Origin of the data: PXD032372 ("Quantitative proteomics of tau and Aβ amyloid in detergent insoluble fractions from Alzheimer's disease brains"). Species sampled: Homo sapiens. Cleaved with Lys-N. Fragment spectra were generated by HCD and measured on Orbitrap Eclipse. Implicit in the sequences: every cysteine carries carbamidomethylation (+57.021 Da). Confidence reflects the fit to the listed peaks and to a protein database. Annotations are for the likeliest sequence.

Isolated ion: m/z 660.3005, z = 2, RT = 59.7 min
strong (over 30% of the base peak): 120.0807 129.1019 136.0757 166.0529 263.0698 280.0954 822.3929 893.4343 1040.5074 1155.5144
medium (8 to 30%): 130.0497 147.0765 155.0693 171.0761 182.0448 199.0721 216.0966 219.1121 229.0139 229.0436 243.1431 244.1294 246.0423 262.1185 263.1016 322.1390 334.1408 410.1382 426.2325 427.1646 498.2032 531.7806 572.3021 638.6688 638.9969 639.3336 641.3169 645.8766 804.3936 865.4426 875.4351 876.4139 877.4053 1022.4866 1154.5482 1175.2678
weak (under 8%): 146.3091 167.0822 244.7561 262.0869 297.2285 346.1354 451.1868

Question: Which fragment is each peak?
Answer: 166.0529 is y(1) | 280.0954 is y(2) | 427.1646 is y(3) | 498.2032 is y(4) | 243.1431 is b(2) | 572.3021 is b(5) | 822.3929 is b(7) | 893.4343 is b(8) | 1040.5074 is b(9) | 1154.5482 is b(10) | 216.0966 is y(2)-CH4SO | 262.0869 is y(2)-H2O | 263.0698 is y(2)-NH3 | 410.1382 is y(3)-NH3 | 426.2325 is b(4)-NH3 | 641.3169 is b(6)-H2O | 804.3936 is b(7)-H2O | 875.4351 is b(8)-H2O | 876.4139 is b(8)-NH3 | 1022.4866 is b(9)-H2O | 865.4426 is a(8) | 219.1121 is int. AF | 262.1185 is int. FN | 322.1390 is int. SYA | 120.0807 is F immonium | 136.0757 is Y immonium

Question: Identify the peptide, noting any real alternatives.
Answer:
* KNSLESYAFNM(+15.99), 99%

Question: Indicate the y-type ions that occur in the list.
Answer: y1, y2, y3 and y4.

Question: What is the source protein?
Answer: Heat shock cognate 71 kDa protein (HSPA8, P11142), residues 539 to 549.

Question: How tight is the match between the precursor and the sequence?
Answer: Against the calculated m/z of 660.3005, the error is +0.1 ppm.